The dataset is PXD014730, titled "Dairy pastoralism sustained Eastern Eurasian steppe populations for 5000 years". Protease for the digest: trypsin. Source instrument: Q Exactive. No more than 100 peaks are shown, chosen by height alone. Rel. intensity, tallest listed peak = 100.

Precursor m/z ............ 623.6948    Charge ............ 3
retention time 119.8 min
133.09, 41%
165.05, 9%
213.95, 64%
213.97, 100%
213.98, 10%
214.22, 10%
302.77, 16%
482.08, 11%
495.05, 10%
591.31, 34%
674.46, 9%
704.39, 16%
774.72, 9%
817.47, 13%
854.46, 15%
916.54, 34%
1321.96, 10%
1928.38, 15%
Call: LVELGQDVVVLLDSITR
Reliability: very likely, 90%
Elemental formula: C83H145N21O27
Monoisotopic mass: 1868.0619 Da
Matched intensity: 26%
Bonds covered: 5 of 16
Residues the ladder does not order: L1-V8, D13-R17
Identified fragments:
591.31,y(5)
916.54,y(8)
704.39,y(6)
854.46,b(8)
817.47,y(7)